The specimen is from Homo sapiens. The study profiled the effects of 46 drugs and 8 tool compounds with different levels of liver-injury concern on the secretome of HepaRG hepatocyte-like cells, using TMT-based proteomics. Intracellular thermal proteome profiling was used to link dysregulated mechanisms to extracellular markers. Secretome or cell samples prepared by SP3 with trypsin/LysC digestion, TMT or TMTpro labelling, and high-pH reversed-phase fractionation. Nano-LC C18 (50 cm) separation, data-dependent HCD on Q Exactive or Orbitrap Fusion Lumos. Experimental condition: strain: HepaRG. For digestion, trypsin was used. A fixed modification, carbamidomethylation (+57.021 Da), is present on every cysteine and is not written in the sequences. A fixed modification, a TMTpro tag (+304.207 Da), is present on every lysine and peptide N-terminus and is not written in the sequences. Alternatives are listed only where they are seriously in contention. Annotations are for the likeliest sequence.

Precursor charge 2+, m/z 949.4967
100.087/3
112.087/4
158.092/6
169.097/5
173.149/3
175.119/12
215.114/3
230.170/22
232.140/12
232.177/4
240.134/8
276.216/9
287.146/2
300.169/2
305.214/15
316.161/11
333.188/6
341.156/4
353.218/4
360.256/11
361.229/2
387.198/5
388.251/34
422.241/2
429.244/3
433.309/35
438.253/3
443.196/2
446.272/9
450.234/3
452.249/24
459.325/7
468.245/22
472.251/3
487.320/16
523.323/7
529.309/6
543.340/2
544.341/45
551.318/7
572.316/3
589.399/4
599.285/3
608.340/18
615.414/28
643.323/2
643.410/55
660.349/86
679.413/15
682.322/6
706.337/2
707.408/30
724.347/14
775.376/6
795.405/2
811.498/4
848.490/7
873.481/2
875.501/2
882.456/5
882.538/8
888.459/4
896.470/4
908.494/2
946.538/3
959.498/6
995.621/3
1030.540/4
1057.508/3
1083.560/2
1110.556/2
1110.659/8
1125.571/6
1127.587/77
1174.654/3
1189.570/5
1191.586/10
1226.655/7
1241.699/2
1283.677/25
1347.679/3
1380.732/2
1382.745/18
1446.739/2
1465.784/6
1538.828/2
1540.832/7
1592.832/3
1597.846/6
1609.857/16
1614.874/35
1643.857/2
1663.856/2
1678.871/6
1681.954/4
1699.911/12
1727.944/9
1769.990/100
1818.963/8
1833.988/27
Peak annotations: 175.119 y1 +R, 232.140 y2 +G, 333.188 y3 +T, 446.272 y4 +L, 724.347 y6 +M(ox)M, 1191.586 y11, 1347.679 y13 +GV, 1446.739 y14 +V, 452.249 b1 +M(ox), 551.318 b2 +V, 608.340 b3 +G, 707.408 b4 +V, 875.501 b6 +PA, 946.538 b7 +A, 1174.654 b9 +LD, 158.092 y1-NH3, 215.114 y2-NH3, 316.161 y3-NH3, 429.244 y4-NH3, 660.349 y6-CH4SO, 706.337 y6-H2O, 775.376 y7-CH4SO, 888.459 y8-CH4SO, 959.498 y9-CH4SO, 1030.540 y10-CH4SO, 1127.587 y11-CH4SO, 1226.655 y12-CH4SO, 1283.677 y13-CH4SO, 1382.745 y14-CH4SO, 487.320 b2-CH4SO, 544.341 b3-CH4SO, 643.410 b4-CH4SO, 811.498 b6-CH4SO, 882.538 b7-CH4SO, 995.621 b8-CH4SO, 523.323 a2, 679.413 a4, 112.087 imm R-NH3, 305.214 tag ion
Likeliest peptide: M(ox)VGVPAALDM(ox)MLTGR (favoured, 65%); or M(ox)VGVPAALDMM(ox)LTGR (outside chance, 35%)
Same sequence; the site is what is uncertain.
Species: Homo sapiens; Precursor neutral mass: 1896.979 Da